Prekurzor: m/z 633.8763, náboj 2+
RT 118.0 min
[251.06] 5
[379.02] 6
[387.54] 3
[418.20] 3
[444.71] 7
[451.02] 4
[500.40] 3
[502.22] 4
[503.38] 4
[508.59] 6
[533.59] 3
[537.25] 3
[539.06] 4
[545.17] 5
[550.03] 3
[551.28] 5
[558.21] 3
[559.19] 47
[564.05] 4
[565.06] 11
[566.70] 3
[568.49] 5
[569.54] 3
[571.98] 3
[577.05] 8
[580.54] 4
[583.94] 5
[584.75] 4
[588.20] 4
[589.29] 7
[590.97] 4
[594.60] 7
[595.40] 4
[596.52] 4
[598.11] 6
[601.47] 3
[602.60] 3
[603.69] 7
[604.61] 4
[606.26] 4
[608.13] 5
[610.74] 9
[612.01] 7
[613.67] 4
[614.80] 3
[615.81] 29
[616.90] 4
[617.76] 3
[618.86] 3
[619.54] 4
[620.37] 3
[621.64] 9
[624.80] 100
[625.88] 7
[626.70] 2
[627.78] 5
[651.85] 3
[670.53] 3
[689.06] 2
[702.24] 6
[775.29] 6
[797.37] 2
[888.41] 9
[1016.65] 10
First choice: [+304.2071]-LFPLIQTM [95%]
Mods: a TMTpro tag on the N-terminus
Precursor mass error: +0.2 ppm
Backbone bonds with an ion: 5 of 7
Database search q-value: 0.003
Organism: Homo sapiens
Neutral mass: 1265.738 Da
Cleavage: one end was not made by the enzyme
Order taken from the database: P3-L4, T7-M8
Peak identities: 624.80 -> precursor-H2O++, 565.06 -> b2, 1016.65 -> b6, 888.41 -> b5, 702.24 -> y6, 775.29 -> b4, 379.02 -> y3, 251.06 -> y2, 588.20 -> y5-NH3, 537.25 -> a2, 418.20 -> b1

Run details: In terms of species, the sample is from Homo sapiens. Proteins were proteolysed with trypsin. Note that the data were acquired on Orbitrap Fusion Lumos with CID fragmentation. MS2 resolution: low (0.5 m/z tolerance).